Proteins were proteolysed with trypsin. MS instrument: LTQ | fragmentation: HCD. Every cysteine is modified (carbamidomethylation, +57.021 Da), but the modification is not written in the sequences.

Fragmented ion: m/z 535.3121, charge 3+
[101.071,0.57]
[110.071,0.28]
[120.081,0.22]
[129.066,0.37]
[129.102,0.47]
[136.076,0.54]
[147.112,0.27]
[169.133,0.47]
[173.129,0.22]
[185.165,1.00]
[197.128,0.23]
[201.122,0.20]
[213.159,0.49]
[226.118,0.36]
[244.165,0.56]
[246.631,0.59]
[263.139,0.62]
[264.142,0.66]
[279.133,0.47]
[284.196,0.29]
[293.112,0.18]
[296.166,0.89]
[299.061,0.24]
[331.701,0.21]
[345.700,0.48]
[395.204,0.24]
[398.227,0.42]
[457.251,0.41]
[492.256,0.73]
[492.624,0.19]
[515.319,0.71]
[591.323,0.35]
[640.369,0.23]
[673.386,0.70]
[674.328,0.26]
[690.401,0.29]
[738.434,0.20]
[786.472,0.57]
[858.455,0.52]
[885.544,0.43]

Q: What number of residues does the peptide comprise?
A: Length: 17 residues.

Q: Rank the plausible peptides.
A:
  GAPVSAHVVIGTPGTLK (0.99)

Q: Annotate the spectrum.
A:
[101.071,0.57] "a2"
[110.071,0.28] "imm H"
[120.081,0.22] "?"
[129.066,0.37] "b2"
[129.102,0.47] "y1-H2O"
[136.076,0.54] "?"
[147.112,0.27] "y1"
[169.133,0.47] "?"
[173.129,0.22] "?"
[185.165,1.00] "?"
[197.128,0.23] "?"
[201.122,0.20] "y4-NH3++"
[213.159,0.49] "?"
[226.118,0.36] "b3"
[244.165,0.56] "?"
[246.631,0.59] "?"
[263.139,0.62] "?"
[264.142,0.66] "?"
[279.133,0.47] "?"
[284.196,0.29] "?"
[293.112,0.18] "?"
[296.166,0.89] "?"
[299.061,0.24] "?"
[331.701,0.21] "?"
[345.700,0.48] "?"
[395.204,0.24] "int(VSAH)"
[398.227,0.42] "?"
[457.251,0.41] "?"
[492.256,0.73] "int(PVSAH)"
[492.624,0.19] "y15+++"
[515.319,0.71] "y5"
[591.323,0.35] "int(PVSAHV)"
[640.369,0.23] "y13++"
[673.386,0.70] "y7"
[674.328,0.26] "?"
[690.401,0.29] "?"
[738.434,0.20] "y15++"
[786.472,0.57] "y8"
[858.455,0.52] "?"
[885.544,0.43] "y9"